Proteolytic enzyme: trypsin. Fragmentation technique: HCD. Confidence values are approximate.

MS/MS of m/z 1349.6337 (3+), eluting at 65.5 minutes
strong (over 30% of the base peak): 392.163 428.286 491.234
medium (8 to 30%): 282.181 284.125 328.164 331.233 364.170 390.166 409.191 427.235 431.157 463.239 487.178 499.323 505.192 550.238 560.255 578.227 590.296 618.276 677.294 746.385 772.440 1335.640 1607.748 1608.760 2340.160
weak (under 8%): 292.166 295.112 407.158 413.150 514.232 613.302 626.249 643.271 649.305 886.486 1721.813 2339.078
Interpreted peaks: y4 at 428.286, int PM(ox)F at 392.163, int PM(ox)FV at 491.234, y5 at 499.323, int LAP at 282.181, int PEYD at 505.192, int PM(ox)FVV at 590.296, b4 at 431.157, b5 at 578.227, int PEYDI at 618.276, b6 at 677.294, int NENE at 487.178, y15 isotope at 1608.760, y12 at 1335.640, y3 at 331.233, y15 at 1607.748, int PEY at 390.166, y7 at 772.440, b3 at 284.125, int NEY at 407.158, b4-H2O at 413.150, b5-CH4SO at 514.232, y8 at 886.486
Putative peptide: DAPM(ox)FVVGVNENEYKPEYDIISNASC(cam)TTNC(cam)LAPLAK [probable, 90%]
Modifications: oxidation on M4, carbamidomethylation on C26 and carbamidomethylation on C30
Chemical formula: C175H272N44O60S3
Monoisotopic mass: 4045.8748 Da
Bonds covered: 11 of 35
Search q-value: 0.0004